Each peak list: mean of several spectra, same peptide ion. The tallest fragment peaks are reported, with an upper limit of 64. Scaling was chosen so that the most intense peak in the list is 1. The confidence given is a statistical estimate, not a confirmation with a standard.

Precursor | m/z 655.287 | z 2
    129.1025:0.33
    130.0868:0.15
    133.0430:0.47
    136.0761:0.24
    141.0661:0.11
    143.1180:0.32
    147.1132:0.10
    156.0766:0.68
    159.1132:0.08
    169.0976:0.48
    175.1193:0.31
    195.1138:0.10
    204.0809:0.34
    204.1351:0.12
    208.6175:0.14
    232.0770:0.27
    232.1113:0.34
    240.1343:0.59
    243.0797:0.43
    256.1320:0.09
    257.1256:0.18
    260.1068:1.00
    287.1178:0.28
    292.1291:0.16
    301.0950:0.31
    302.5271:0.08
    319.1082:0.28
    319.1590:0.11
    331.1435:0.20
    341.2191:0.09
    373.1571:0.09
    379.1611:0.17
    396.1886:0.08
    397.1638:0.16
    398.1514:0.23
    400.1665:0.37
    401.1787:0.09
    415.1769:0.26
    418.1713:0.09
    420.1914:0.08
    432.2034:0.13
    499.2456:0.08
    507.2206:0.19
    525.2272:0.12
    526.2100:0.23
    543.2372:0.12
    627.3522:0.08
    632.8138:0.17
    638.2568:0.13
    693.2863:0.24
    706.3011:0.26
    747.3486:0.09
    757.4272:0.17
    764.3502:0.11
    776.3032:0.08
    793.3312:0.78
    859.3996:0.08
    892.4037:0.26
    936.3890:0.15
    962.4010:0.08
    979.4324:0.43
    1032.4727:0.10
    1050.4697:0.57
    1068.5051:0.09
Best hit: VC[Carbamidomethyl]ASVSYQQMH
Confidence: firm
Theoretical neutral mass: 1308.5591 Da | Cleavages seen: 9 of 10 | Protein: D-serine dehydratase (dsdA, P00926) | Protein positions: 397-407 | Protein's organism: Escherichia coli | Stretches of unproven order: V1-C2
Ions assigned: 156.08 -> y1 +H; 287.12 -> y2 +M; 415.18 -> y3 +Q; 543.24 -> y4 +Q; 706.30 -> y5 +Y; 793.33 -> y6 +S; 397.16 -> y6(2+); 892.40 -> y7 +V; 979.43 -> y8 +S; 1050.47 -> y9 +A; 260.11 -> b2 +VC[Carbamidomethyl]; 331.14 -> b3 +A; 418.17 -> b4 +S; 398.15 -> y3-NH3; 525.23 -> y4-H2O; 526.21 -> y4-NH3; 776.30 -> y6-NH3; 962.40 -> y8-NH3; 400.17 -> b4-H2O; 232.11 -> a2; 204.08 -> internal C[Carbamidomethyl]A-CO; 232.08 -> internal C[Carbamidomethyl]A; 257.13 -> internal QQ; 292.13 -> internal YQ; 301.10 -> internal C[Carbamidomethyl]AS-H2O; 319.11 -> internal C[Carbamidomethyl]AS; 379.16 -> internal SYQ; 420.19 -> internal YQQ; 507.22 -> internal SYQQ; 133.04 -> immonium C(cam); 136.08 -> immonium Y

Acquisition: organism=Escherichia coli. Peptide fragmentation: HCD.